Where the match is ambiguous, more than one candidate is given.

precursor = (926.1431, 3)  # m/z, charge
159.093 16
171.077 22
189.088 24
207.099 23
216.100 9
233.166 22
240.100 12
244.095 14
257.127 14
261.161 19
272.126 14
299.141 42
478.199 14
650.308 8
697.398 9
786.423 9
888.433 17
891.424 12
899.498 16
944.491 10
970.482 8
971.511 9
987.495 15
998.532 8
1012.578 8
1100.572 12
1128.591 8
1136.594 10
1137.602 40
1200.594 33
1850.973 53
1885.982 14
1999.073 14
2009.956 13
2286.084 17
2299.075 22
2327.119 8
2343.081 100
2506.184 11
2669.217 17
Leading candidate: FLEQQNQVLQTKWELLQQVDTST
Probability: 0.90
Modifications: none
Formula: C123H194N32O41
Calculated mass: 2775.4079 Da
Precursor mass error: -0.2 ppm
Matched intensity: 27%
Bonds covered: 8 of 22
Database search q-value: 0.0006
Organism: Homo sapiens
Order not fixed by the main ion series: F1-L2, E3-Q7, Q10-L15, Q18-T21, S22-T23
Peak identities: [(189.088, "y2-18"), (207.099, "y2"), (233.166, "a2"), (261.161, "b2"), (888.433, "b7"), (159.093, "immonium W"), (987.495, "b8"), (1885.982, "b15"), (1999.073, "b16"), (891.424, "y8"), (1100.572, "b9"), (650.308, "y6"), (970.482, "b8-17")]

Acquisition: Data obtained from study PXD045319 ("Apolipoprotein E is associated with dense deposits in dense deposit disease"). The analysed material came from Homo sapiens. FFPE kidney sections; glomeruli laser-microdissected, heat-extracted in Tris/zwittergent, reduced (TCEP), alkylated, trypsin/LysC digested; nanoLC C18 80-min gradient, DDA on Orbitrap Exploris 480 or Q Exactive HF. The sample: material: laser-microdissected glomeruli (FFPE kidney biopsy); clinical group: C3 glomerulonephritis. The peptides come from proteins digested with trypsin.